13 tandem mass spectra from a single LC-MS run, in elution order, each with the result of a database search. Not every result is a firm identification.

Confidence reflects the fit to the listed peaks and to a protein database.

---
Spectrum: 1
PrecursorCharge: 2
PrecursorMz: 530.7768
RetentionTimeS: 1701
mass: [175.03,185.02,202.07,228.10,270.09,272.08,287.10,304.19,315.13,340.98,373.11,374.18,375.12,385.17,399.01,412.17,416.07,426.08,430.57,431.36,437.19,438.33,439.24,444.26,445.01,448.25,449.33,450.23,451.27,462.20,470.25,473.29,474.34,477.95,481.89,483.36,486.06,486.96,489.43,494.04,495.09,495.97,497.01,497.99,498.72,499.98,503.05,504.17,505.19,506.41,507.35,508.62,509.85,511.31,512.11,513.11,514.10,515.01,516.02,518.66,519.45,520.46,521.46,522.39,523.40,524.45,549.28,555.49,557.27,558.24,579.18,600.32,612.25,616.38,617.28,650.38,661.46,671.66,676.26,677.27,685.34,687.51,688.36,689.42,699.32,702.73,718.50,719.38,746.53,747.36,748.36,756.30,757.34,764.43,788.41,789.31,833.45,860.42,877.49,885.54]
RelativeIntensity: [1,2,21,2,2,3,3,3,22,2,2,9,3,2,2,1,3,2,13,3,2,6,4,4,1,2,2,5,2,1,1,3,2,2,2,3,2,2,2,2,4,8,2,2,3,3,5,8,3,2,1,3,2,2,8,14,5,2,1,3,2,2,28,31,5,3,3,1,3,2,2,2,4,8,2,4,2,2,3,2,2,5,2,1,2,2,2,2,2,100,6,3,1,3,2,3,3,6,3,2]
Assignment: GDVTALQAER at M+1 [85%]
Fragment ions: 272.08 [b3], 304.19 [y2], 373.11 [b4], 521.46 [parent-18^2+], 557.27 [b6], 616.38 [y5], 617.28 [y5 13C], 685.34 [b7], 687.51 [y6], 688.36 [y6 13C], 756.30 [b8], 757.34 [b8 13C], 788.41 [y7], 885.54 [b9]

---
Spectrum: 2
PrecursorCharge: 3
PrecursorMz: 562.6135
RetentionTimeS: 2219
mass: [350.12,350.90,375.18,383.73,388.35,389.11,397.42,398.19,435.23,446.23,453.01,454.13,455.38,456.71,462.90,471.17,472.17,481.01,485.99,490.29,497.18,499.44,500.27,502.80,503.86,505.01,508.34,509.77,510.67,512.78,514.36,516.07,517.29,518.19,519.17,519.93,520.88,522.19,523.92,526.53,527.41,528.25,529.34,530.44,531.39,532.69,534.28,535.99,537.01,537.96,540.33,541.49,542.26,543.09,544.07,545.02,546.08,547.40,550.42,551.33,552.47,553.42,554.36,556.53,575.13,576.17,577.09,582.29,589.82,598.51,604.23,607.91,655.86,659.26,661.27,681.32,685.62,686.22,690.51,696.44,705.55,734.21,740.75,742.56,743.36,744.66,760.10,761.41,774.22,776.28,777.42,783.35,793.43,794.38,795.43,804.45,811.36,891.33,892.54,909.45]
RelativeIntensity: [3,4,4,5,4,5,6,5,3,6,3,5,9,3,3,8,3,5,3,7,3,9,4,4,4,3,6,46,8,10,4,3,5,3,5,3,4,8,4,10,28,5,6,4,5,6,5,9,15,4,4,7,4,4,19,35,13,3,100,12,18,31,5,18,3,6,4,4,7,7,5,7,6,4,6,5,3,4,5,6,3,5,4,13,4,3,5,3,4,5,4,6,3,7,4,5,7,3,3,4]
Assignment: SNLRPLLDDGNDEAR at M+1 [99%]
Fragment ions: 375.18 [y3], 455.38 [b8^2+], 471.17 [b4], 490.29 [y4], 512.78 [b9^2+], 550.42 [y10-18^2+ or b5-18], 556.53 [parent-18^3+], 604.23 [y5], 661.27 [y6], 681.32 [b6], 742.56 [y13^2+], 776.28 [y7], 891.33 [y8], 909.45 [b8]

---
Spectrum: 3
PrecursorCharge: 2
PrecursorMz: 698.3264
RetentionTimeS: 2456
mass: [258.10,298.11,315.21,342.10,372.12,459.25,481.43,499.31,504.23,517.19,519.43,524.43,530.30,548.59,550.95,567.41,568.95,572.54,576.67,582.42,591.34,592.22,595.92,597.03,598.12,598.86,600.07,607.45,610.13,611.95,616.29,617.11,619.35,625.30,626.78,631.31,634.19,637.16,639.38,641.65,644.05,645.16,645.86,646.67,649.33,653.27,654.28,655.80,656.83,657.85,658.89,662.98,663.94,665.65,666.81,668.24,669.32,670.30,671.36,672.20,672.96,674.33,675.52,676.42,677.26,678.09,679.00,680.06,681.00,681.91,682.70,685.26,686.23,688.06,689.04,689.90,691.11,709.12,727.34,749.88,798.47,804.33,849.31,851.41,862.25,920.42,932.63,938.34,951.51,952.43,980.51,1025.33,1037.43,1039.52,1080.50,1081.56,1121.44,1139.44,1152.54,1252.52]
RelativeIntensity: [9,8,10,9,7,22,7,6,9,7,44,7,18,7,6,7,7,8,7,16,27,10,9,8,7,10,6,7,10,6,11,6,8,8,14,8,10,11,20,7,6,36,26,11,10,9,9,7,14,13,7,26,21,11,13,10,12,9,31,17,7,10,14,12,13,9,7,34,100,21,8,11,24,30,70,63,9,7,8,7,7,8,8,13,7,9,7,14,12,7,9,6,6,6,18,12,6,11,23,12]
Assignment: WQENFVSSQGGR at M+1 [55%]
Fragment ions: 298.11 [b2-17], 315.21 [b2], 504.23 [y5], 530.30 [a4], 591.34 [y6], 592.22 [y6 13C], 677.26 [a5], 689.04 [parent-18^2+], 804.33 [b6], 951.51 [y9], 952.43 [y9 13C], 1080.50 [y10], 1081.56 [y10 13C]

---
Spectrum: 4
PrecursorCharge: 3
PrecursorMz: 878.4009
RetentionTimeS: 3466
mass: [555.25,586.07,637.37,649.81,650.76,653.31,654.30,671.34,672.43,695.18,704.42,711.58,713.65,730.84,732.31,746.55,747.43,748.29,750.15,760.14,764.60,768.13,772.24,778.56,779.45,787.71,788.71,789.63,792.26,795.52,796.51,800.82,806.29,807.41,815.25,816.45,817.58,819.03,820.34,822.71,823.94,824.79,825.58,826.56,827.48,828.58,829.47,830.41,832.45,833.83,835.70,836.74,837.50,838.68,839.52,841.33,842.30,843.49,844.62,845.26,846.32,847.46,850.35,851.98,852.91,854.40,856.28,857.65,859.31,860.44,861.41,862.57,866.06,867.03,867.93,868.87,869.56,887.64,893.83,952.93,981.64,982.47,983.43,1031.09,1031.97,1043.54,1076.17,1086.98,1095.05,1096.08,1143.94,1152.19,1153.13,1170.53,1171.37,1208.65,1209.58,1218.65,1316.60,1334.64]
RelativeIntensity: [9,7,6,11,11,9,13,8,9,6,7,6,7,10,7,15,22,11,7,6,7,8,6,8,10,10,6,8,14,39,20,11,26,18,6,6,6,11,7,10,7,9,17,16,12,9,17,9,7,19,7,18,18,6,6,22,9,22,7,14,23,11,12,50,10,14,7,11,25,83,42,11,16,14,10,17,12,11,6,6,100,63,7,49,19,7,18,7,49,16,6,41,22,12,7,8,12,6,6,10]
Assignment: DTLNQVGMAIYQKPMDNNC(+57.02)YEK at M+1 [99%]
Fragment ions: 555.25 [b5-17], 653.31 [b6-18], 654.30 [b6-17], 671.34 [b6], 795.52 [y12^2+], 841.33 [b8-18], 842.30 [b8-18 13C], 851.98 [y13^2+], 859.31 [b8], 887.64 [y14^2+], 952.93 [y15^2+], 981.64 [y16^2+], 1031.09 [y17^2+], 1043.54 [b10], 1095.05 [y18^2+], 1152.19 [y19^2+], 1170.53 [y9], 1171.37 [y9 13C], 1208.65 [y20^2+], 1316.60 [b12-18], 1334.64 [b12]

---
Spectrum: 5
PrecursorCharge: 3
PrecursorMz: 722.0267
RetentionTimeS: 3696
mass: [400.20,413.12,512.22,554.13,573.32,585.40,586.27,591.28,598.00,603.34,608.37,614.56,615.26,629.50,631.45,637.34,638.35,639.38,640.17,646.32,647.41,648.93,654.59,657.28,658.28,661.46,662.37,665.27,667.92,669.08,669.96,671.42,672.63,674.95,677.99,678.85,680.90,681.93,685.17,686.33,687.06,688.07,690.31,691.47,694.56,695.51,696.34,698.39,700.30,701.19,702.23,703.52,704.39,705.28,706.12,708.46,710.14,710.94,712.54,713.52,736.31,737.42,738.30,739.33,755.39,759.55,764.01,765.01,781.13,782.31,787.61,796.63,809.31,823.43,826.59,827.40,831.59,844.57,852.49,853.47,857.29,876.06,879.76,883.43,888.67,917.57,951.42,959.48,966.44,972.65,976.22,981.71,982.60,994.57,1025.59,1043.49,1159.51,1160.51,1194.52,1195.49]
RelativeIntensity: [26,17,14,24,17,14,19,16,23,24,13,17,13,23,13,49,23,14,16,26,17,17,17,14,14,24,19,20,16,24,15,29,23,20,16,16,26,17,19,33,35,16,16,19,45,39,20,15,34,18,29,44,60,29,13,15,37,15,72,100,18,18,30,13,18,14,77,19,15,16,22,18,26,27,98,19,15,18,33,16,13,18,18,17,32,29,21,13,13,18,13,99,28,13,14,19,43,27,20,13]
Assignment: VTEPPITPIYNEYGEVEGR at M+1 [50%]
Fragment ions: 608.37 [y10^2+], 637.34 [b6], 638.35 [b6 13C], 646.32 [y6], 677.99 [b12^2+], 713.52 [y12^2+], 738.30 [b7], 739.33 [b7 13C], 759.55 [b13^2+], 764.01 [y13^2+], 809.31 [y7], 852.49 [b15^2+], 917.57 [y16^2+], 966.44 [b17^2+]

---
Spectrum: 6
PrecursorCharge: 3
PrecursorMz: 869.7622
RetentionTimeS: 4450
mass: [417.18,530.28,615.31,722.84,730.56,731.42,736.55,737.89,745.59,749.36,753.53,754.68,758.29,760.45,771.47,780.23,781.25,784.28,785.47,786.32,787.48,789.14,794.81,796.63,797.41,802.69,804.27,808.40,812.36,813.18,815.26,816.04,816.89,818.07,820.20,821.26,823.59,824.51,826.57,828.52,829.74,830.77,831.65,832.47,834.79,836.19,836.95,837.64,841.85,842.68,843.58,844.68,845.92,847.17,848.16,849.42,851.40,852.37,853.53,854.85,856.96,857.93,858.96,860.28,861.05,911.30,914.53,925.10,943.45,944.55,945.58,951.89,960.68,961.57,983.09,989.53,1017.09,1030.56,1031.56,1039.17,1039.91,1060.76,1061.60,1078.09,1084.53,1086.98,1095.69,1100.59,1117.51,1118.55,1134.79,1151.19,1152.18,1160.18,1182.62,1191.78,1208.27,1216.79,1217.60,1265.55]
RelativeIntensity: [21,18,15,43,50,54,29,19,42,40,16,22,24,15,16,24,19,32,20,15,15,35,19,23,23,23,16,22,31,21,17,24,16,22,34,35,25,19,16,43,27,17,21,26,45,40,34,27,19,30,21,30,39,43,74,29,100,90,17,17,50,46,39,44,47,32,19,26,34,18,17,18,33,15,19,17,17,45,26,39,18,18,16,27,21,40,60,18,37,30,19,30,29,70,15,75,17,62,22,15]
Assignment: INRDENAADTELFSSANDILELR at M+1 [99%]
Fragment ions: 417.18 [y3], 530.28 [y4], 615.31 [b11^2+], 745.59 [b13^2+], 758.29 [y6], 789.14 [b14^2+], 832.47 [b15^2+], 925.10 [b17^2+], 943.45 [y8], 944.55 [y8 13C], 1030.56 [y9], 1031.56 [y9 13C], 1039.17 [b19^2+], 1095.69 [b20^2+], 1100.59 [b10 or y10-17], 1117.51 [y10], 1118.55 [y10 13C], 1160.18 [b21^2+], 1216.79 [b22^2+]

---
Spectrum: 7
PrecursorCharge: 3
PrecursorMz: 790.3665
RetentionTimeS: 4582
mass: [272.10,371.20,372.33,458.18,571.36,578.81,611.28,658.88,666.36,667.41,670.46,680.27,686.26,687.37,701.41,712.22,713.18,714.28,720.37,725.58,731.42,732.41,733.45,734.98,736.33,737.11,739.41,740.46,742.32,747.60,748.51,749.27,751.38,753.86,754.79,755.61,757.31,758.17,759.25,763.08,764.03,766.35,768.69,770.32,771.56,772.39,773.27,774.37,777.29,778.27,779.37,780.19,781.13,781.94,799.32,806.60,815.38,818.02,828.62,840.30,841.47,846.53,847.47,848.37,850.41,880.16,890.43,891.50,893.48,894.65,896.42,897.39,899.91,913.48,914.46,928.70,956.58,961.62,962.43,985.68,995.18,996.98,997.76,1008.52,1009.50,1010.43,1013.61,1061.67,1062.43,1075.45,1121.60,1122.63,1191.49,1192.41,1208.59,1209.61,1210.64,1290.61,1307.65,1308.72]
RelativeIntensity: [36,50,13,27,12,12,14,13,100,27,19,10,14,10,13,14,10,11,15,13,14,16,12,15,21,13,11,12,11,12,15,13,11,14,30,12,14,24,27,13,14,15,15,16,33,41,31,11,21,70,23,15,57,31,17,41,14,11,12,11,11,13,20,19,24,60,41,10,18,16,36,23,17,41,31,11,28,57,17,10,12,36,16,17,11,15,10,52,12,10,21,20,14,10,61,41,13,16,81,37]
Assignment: SC(+57.02)EAYFGN(+0.98)GFSHLVEVLPEGR [95%]
Fragment ions: 458.18 [y4], 571.36 [y5], 611.28 [b5 or b11^2+], 670.46 [y6], 720.37 [y13^2+], 736.33 [b13^2+], 758.17 [b6], 778.27 [y14^2+], 799.32 [y7], 806.60 [y15^2+], 815.38 [b7], 850.41 [b15^2+], 880.16 [y16^2+], 899.91 [b16^2+], 956.58 [b17^2+], 961.62 [y17^2+], 996.98 [y18^2+], 1061.67 [y19^2+]

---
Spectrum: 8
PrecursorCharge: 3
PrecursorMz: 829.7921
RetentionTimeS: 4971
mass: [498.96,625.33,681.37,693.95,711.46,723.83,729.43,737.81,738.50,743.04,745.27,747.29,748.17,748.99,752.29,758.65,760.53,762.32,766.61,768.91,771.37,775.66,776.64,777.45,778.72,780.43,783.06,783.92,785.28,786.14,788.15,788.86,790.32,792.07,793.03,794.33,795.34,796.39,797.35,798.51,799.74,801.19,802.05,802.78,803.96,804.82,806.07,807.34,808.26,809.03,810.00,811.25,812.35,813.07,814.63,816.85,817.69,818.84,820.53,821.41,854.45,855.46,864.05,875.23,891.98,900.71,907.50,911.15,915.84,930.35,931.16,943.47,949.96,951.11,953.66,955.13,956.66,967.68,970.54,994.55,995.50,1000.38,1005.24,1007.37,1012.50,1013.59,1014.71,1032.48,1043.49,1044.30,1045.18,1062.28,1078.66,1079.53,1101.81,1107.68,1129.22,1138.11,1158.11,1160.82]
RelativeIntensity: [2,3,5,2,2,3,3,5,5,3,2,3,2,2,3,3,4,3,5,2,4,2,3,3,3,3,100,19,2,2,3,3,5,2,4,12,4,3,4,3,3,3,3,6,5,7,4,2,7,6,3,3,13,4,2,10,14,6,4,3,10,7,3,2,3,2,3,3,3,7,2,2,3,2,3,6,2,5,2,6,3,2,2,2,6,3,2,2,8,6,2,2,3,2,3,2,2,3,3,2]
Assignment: NVVHQLDIITDLLGTPAPETIAR at M+1 [55%]
Fragment ions: 816.85 [b15^2+], 854.45 [y8], 855.46 [y8 13C], 1012.50 [y10], 1013.59 [y10 13C], 1032.48 [b9]

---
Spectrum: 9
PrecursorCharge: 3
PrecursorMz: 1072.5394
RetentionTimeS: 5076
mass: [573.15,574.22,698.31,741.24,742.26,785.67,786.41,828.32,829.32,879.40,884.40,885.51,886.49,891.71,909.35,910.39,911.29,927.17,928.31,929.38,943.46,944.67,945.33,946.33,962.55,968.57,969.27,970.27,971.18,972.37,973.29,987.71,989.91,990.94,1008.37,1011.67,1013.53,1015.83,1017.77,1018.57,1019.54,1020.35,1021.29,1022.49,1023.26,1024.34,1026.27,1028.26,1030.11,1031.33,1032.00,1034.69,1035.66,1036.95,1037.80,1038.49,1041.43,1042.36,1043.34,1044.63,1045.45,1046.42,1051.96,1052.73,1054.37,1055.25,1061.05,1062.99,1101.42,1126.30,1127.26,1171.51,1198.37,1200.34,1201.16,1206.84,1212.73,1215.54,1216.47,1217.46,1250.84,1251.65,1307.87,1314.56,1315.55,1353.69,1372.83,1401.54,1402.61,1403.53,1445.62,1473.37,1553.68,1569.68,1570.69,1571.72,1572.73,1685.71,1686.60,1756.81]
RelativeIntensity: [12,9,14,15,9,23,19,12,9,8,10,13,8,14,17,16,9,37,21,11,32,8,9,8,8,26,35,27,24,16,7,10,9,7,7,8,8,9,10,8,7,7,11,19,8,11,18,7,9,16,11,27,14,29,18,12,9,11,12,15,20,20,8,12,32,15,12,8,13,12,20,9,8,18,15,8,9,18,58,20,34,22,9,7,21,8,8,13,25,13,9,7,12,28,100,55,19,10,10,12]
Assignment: LTEEEITFIAQSAANYINLAHVHATENSK at M+1 [90%]
Fragment ions: 786.41 [y7], 885.51 [y8], 886.49 [y8 13C], 891.71 [y16^2+ or b16^2+], 927.17 [y17^2+], 1022.49 [y9], 1034.69 [y19^2+ or y28^3+], 1200.34 [y22^2+], 1250.84 [y23^2+]

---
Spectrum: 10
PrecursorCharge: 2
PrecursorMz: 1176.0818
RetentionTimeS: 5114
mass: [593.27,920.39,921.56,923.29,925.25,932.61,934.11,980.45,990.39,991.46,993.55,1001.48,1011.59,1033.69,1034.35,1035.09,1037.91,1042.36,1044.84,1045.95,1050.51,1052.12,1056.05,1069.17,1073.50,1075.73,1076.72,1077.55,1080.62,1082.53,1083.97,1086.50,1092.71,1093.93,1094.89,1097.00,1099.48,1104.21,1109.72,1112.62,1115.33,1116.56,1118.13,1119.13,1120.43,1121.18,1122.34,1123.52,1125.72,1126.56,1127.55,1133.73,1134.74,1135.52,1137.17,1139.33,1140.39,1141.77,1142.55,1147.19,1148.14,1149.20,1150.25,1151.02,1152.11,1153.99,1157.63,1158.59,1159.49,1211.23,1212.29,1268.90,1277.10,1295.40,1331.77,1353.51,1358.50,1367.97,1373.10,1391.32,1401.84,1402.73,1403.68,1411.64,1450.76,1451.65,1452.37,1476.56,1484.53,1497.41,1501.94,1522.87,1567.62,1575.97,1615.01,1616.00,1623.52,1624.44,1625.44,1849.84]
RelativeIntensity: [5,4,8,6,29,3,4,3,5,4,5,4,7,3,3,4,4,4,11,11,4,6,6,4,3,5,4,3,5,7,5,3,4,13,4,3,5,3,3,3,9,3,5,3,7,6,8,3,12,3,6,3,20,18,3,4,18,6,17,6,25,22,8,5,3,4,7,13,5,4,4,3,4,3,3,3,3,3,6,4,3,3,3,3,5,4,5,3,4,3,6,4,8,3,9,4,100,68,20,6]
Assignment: DC(+57.02)LLPMGLTSENVAQQFGITR at M+1 [60%]
Fragment ions: 593.27 [y5], 920.39 [y8], 925.25 [y17^2+], 1133.73 [y10], 1450.76 [y13], 1451.65 [y13 13C]

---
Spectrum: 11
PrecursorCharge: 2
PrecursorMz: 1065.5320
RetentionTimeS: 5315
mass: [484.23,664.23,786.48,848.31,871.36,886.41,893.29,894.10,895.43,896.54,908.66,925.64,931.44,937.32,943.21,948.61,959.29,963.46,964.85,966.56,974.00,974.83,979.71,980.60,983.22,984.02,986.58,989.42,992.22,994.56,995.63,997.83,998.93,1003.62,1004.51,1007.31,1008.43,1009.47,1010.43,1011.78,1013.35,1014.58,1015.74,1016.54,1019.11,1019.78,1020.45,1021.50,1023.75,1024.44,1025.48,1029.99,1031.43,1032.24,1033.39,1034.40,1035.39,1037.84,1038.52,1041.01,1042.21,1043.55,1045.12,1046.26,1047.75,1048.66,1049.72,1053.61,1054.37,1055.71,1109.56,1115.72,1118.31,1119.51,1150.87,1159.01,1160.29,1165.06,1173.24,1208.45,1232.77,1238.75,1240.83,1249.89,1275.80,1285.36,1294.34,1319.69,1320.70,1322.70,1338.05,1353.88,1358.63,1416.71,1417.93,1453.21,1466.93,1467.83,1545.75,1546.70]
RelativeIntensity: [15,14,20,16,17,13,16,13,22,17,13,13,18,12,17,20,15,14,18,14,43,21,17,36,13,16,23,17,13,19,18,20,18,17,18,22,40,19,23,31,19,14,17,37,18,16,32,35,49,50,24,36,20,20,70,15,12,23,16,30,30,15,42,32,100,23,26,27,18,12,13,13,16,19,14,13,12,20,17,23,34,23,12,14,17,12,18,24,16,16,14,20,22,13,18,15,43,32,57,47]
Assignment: VAVEGQPESIVQDIENM(+15.99)VR at M+1 [50%]
Fragment ions: 664.23 [y5], 1010.43 [b10], 1015.74 [y18^2+], 1020.45 [y8], 1109.56 [b11], 1119.51 [y9], 1232.77 [y10], 1319.69 [y11], 1320.70 [y11 13C], 1545.75 [y13], 1546.70 [y13 13C]

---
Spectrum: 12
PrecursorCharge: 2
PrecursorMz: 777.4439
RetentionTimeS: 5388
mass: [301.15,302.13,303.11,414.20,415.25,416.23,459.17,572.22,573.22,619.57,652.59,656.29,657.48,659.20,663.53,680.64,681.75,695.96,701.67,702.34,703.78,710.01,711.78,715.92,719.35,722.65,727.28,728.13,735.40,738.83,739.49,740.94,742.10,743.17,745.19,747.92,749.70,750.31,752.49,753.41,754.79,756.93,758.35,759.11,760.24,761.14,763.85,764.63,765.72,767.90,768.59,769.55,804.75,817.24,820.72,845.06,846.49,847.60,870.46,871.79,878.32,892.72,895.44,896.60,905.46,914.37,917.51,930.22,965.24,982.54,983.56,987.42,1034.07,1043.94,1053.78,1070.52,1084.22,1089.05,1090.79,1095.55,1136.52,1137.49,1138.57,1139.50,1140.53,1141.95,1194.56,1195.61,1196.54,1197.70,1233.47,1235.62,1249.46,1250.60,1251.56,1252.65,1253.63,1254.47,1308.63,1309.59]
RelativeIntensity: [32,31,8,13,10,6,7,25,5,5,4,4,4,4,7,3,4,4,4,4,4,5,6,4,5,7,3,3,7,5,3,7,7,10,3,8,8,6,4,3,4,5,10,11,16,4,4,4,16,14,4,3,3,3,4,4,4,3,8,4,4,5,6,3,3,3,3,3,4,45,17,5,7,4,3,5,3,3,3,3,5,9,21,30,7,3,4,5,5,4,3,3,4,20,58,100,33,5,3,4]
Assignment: DQIDPARIEVLRK at M+1 [30%]
Fragment ions: 739.49 [y6-18], 767.90 [parent-18^2+], 895.44 [y7-18], 1137.49 [b10], 1250.60 [b11]

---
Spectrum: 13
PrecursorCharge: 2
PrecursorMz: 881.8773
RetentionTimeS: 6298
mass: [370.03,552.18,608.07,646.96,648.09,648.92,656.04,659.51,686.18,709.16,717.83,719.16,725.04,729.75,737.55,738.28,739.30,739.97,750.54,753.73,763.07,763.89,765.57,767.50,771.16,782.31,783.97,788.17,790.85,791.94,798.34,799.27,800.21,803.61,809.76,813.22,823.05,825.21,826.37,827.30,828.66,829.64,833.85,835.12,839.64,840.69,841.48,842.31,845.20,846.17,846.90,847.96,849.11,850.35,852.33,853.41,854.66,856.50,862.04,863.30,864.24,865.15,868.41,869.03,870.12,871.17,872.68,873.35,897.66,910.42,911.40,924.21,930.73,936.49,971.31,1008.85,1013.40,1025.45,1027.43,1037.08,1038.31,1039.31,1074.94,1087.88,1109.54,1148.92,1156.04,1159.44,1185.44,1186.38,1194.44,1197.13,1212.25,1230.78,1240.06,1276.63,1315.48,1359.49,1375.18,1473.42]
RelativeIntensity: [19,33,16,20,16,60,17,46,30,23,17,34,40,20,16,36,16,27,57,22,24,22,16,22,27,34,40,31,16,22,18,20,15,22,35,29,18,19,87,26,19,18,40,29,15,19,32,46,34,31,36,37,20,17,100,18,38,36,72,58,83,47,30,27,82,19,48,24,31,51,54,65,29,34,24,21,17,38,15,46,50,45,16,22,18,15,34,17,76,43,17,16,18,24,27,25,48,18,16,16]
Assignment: N(+0.98)GIYEFWNWFDDR [65%] / NGIYEFWN(+0.98)WFDDR [5%]
Fragment ions (top candidate): 552.18 [y4], 738.28 [y5], 739.30 [y5 13C], 852.33 [y6], 853.41 [y6 13C], 872.68 [parent-18^2+], 911.40 [b7], 1025.45 [b8], 1038.31 [y7], 1185.44 [y8], 1186.38 [y8 13C], 1194.44 [b9-17], 1473.42 [b11]

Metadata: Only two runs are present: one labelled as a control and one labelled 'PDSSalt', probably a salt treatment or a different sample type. Enzyme used for proteolysis: trypsin. Fragmentation by CID. Low-resolution MS/MS; allow 0.5 m/z on fragment masses.